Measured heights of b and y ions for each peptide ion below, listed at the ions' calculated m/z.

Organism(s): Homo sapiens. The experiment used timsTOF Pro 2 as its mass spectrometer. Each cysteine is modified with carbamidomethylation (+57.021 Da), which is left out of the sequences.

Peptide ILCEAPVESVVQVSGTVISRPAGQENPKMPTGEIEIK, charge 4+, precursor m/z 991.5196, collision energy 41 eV
387.206	52	b3
502.324	14	y4
516.249	37	b4
587.286	100	b5
684.339	17	b6
743.385	20	y13(2+)
783.407	15	b7
886.488	15	y8
912.450	27	b8
999.482	22	b9
1017.529	23	y9
1198.136	25	y22(2+)
1226.647	28	y23(2+)
1270.163	31	y24(2+)
1304.176	31	b25(2+)
1433.261	7	y27(2+)
1482.795	7	y28(2+)
1590.832	25	y30(2+)

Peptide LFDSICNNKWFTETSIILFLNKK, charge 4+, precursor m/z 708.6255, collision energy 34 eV
261.160	86	b2
275.208	100	y2
381.747	87	y6(2+)
389.251	16	y3
463.219	50	b4
494.831	34	y8(2+)
502.335	30	y4
538.347	34	y9(2+)
576.303	67	b5
588.871	55	y10(2+)
649.403	32	y5
736.333	32	b6
762.487	83	y6
777.451	13	y13(2+)
828.380	57	b13(2+)
850.376	30	b7
870.490	89	y14(2+)
875.571	67	y7
878.904	26	b14(2+)
988.655	30	y8
1075.687	28	y9
1128.596	59	y18(2+)
1176.735	55	y10
1278.594	30	b10
1406.825	59	y12

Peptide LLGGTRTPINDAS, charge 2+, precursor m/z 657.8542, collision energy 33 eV
699.415	20	b7
796.468	51	b8
909.552	20	b9
974.490	18	y9
1023.595	100	b10
1031.512	51	y10
1088.533	42	y11
1138.621	18	b11

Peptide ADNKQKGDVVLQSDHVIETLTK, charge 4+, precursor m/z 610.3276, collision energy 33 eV
248.160	35	y2
361.245	12	y3
402.247	64	y7(2+)
429.209	81	b4
462.292	31	y4
470.777	62	y8(2+)
478.743	100	b9(2+)
557.268	69	b5
571.806	85	y10(2+)
584.820	31	b11(2+)
591.335	41	y5
635.836	26	y11(2+)
685.363	12	b6
692.378	76	y12(2+)
704.419	46	y6
741.912	15	y13(2+)
742.384	32	b7
749.878	55	b14(2+)
803.487	43	y7
857.411	50	b8
877.470	45	y16(2+)
924.484	14	b17(2+)
940.546	60	y8
956.480	48	b9
1005.547	12	y18(2+)
1055.548	15	b10
1055.573	15	y9
1142.605	59	y10

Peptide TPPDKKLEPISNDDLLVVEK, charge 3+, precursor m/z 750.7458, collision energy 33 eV
276.155	31	y2
375.224	27	y3
455.256	35	b8(2+)
474.292	67	y4
503.782	60	b9(2+)
522.782	41	y9(2+)
560.324	100	b10(2+)
566.298	49	y10(2+)
587.376	56	y5
603.840	38	b11(2+)
667.377	36	b6
671.367	81	y12(2+)
700.460	36	y6
815.487	16	y7
888.973	27	b16(2+)
938.507	14	b17(2+)
978.038	14	y17(2+)
1026.565	46	y18(2+)
1044.557	52	y9
1131.589	14	y10
1341.726	27	y12

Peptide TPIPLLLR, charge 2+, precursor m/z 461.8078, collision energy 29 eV
288.203	46	y2
312.192	47	b3
401.287	43	y3
514.371	10	y4
522.329	9	b5
611.424	100	y5
724.508	65	y6
821.561	34	y7

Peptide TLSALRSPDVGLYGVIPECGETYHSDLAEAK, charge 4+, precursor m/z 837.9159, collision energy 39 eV
215.139	72	b2
302.171	46	b3
347.193	74	y3
373.208	26	b4
418.230	13	y4
486.292	37	b5
531.314	13	y5
549.301	24	b11(2+)
605.843	77	b12(2+)
642.393	13	b6
646.341	12	y6
687.375	28	b13(2+)
715.886	52	b14(2+)
733.373	50	y7
740.822	43	y13(2+)
805.344	28	y14(2+)
826.478	12	b8
853.870	98	y15(2+)
870.432	13	y8
910.412	34	y16(2+)
941.505	13	b9
988.457	100	y18(2+)
1033.495	90	y9
1040.573	35	b10
1097.595	29	b11
1210.679	12	b12
1263.585	51	y11
1320.607	79	y12

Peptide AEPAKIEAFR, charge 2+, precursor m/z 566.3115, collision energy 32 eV
322.187	19	y2
393.224	56	y3
522.267	62	y4
635.351	100	y5
763.446	61	y6
834.483	16	y7
931.536	44	y8

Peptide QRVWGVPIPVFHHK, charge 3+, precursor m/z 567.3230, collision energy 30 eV
363.706	93	b6(2+)
382.714	41	y6(2+)
570.315	80	b4
627.336	49	b5
667.367	68	y5
726.405	100	b6
764.420	22	y6
974.557	38	y8

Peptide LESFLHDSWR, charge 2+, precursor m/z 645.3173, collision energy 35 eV
243.134	21	b2
330.166	51	b3
361.198	23	y2
448.230	100	y3
477.234	20	b4
563.257	75	y4
590.318	30	b5
700.316	69	y5
813.400	27	y6
842.404	8	b7
960.469	70	y7
1047.501	67	y8
1176.543	8	y9

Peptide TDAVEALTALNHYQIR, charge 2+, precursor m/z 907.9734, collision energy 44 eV
288.119	58	b3
387.187	44	b4
516.230	48	b5
579.325	16	y4
587.267	69	b6
700.351	16	b7
716.384	17	y5
801.399	100	b8
830.427	44	y6
943.511	47	y7
1014.548	83	y8
1115.596	75	y9
1228.680	38	y10
1299.717	38	y11
1428.759	62	y12

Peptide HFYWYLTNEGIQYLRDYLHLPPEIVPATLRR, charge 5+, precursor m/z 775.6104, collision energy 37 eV
285.135	26	b2
357.224	12	y6(2+)
448.198	23	b3
463.301	33	y8(2+)
563.261	19	b8(2+)
576.348	33	y10(2+)
616.389	8	y5
624.875	100	y11(2+)
627.783	21	b9(2+)
634.277	10	b4
681.417	22	y12(2+)
713.442	25	y6
749.946	14	y13(2+)
797.341	9	b5
910.425	4	b6
1023.584	4	y17(2+)
1132.034	29	b17(2+)
1151.690	22	y10
1188.576	16	b18(2+)
1248.742	16	y11
1282.229	18	y21(2+)
1552.722	26	b12

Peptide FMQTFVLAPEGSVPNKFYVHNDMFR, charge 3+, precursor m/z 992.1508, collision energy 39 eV
279.116	29	b2
407.175	83	b3
508.222	44	b4
655.291	14	b5
682.298	25	y5
754.359	35	b6
784.377	60	y12(2+)
819.357	60	y6
833.912	80	y13(2+)
867.443	26	b7
938.480	26	b8
947.482	35	b17(2+)
1018.986	65	y17(2+)
1054.505	46	y18(2+)
1111.047	84	y19(2+)
1160.581	65	y20(2+)
1234.115	100	y21(2+)
1284.639	55	y22(2+)
1348.668	36	y23(2+)
1567.747	27	y12